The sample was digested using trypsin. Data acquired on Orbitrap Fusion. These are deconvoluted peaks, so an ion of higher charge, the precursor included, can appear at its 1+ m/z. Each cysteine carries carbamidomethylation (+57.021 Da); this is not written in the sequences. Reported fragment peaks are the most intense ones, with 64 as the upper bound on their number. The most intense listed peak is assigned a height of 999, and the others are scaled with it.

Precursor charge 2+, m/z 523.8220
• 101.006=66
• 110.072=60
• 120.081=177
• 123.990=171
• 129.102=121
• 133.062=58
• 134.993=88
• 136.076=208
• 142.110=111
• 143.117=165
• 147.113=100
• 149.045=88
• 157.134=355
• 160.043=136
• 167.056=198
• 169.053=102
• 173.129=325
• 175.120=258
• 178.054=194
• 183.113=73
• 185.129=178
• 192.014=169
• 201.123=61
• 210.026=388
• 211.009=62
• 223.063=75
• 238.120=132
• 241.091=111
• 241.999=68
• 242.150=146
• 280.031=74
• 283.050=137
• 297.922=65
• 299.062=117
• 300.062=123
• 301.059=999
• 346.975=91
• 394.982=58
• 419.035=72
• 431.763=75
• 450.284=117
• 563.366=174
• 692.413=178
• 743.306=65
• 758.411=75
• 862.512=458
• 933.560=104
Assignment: LAGLELFKR (prob. 0.99)
Modified residues: none
Calculated mass: 1045.6284 Da
Precursor error: +1.0 ppm
Intensity explained: 30%
Bonds covered: 7 of 8
Observed mass: 1045.629 Da
Residues the ladder does not order: F7-K8
Assignments:
• 101.006=66 none
• 110.072=60 none
• 120.081=177 immonium F
• 123.990=171 none
• 129.102=121 none
• 133.062=58 none
• 134.993=88 none
• 136.076=208 none
• 142.110=111 none
• 143.117=165 none
• 147.113=100 none
• 149.045=88 none
• 157.134=355 a2
• 160.043=136 none
• 167.056=198 none
• 169.053=102 none
• 173.129=325 none
• 175.120=258 y1
• 178.054=194 none
• 183.113=73 none
• 185.129=178 b2
• 192.014=169 none
• 201.123=61 none
• 210.026=388 none
• 211.009=62 none
• 223.063=75 none
• 238.120=132 none
• 241.091=111 none
• 241.999=68 none
• 242.150=146 b3
• 280.031=74 none
• 283.050=137 none
• 297.922=65 none
• 299.062=117 none
• 300.062=123 none
• 301.059=999 none
• 346.975=91 none
• 394.982=58 none
• 419.035=72 none
• 431.763=75 y7 2+
• 450.284=117 y3
• 563.366=174 y4
• 692.413=178 y5
• 743.306=65 none
• 758.411=75 none
• 862.512=458 y7
• 933.560=104 y8